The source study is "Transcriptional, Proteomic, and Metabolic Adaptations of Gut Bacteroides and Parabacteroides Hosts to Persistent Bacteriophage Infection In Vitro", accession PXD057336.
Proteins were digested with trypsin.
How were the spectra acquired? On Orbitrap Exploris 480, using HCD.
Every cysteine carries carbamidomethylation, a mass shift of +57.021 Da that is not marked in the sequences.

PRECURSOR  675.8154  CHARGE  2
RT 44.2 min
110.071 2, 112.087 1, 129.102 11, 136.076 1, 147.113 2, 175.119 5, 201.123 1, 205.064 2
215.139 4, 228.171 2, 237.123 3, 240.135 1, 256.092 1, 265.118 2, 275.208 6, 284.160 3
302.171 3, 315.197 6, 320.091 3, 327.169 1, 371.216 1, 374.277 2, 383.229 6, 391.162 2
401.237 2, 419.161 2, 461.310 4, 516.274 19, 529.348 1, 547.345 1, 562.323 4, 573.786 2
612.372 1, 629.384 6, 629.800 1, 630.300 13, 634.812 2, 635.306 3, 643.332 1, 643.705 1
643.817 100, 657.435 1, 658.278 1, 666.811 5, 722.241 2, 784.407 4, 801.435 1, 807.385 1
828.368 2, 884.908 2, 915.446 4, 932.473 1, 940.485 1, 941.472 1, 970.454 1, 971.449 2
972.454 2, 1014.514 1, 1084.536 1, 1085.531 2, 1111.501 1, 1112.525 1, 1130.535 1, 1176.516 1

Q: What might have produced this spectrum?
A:
1. M(+15.99)GDVMGDLQGRR | 0.99

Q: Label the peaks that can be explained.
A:
112.087,imm. R-NH3
175.119,y1
205.064,b2
256.092,b3-CH4SO
320.091,b3
371.216,y3-NH3
391.162,a4
419.161,b4
516.274,y9^2
573.786,y10^2
629.384,y5
643.817,prec-CH4SO^2
666.811,prec-H2O^2
722.241,b7
784.407,y7-NH3
801.435,y7
915.446,y8-NH3
932.473,y8
1014.514,y9-NH3
1176.516,b11